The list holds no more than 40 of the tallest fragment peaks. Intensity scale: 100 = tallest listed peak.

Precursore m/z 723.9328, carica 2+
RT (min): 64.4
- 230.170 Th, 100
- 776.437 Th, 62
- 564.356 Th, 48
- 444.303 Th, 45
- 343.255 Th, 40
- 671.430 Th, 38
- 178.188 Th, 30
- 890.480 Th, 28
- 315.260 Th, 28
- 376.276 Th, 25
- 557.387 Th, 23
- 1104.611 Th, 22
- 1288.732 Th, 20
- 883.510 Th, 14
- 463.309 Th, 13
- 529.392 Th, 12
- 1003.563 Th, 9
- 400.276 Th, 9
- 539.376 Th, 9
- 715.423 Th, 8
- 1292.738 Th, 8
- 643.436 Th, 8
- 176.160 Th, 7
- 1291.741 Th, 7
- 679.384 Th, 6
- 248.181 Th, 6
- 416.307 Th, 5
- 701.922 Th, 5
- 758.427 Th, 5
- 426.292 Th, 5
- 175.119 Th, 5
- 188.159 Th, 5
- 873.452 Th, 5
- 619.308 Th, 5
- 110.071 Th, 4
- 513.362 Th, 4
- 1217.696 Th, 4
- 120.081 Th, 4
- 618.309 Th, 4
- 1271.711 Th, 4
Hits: {"[+229.1629]-ITINPDTSK[+229.1629]": "confident, 99%"}
Precursor mass error: +1.0 ppm | Matched intensity: 81% | Bond coverage: 8 of 8 | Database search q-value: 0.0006 | From protein: Immunoglobulin heavy variable 6-1 (IGHV6-1, A0A0B4J1U7) | Protein positions: 91-99 | Observed mass: 1445.851 Da
Assignments:
- 230.170 Th, 100 "intact tag"
- 776.437 Th, 62 "y5"
- 564.356 Th, 48 "y3"
- 444.303 Th, 45 "b2"
- 343.255 Th, 40 "b1"
- 671.430 Th, 38 "b4"
- 178.188 Th, 30 "?"
- 890.480 Th, 28 "y6"
- 315.260 Th, 28 "a1"
- 376.276 Th, 25 "y1"
- 557.387 Th, 23 "b3"
- 1104.611 Th, 22 "y8"
- 1288.732 Th, 20 "?"
- 883.510 Th, 14 "b6"
- 463.309 Th, 13 "y2"
- 529.392 Th, 12 "a3"
- 1003.563 Th, 9 "y7"
- 400.276 Th, 9 "?"
- 539.376 Th, 9 "b3-H2O"
- 715.423 Th, 8 "prec-NH3++"
- 1292.738 Th, 8 "?"
- 643.436 Th, 8 "a4"
- 176.160 Th, 7 "?"
- 1291.741 Th, 7 "?"
- 679.384 Th, 6 "y4"
- 248.181 Th, 6 "?"
- 416.307 Th, 5 "a2"
- 701.922 Th, 5 "?"
- 758.427 Th, 5 "y5-H2O"
- 426.292 Th, 5 "b2-H2O"
- 175.119 Th, 5 "?"
- 188.159 Th, 5 "?"
- 873.452 Th, 5 "y6-NH3"
- 619.308 Th, 5 "?"
- 110.071 Th, 4 "?"
- 513.362 Th, 4 "?"
- 1217.696 Th, 4 "?"
- 120.081 Th, 4 "?"
- 618.309 Th, 4 "?"
- 1271.711 Th, 4 "?"

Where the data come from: Organism of origin: Homo sapiens. Digestion of the proteins employed trypsin. Spectra were acquired by HCD fragmentation; the instrument was Q Exactive.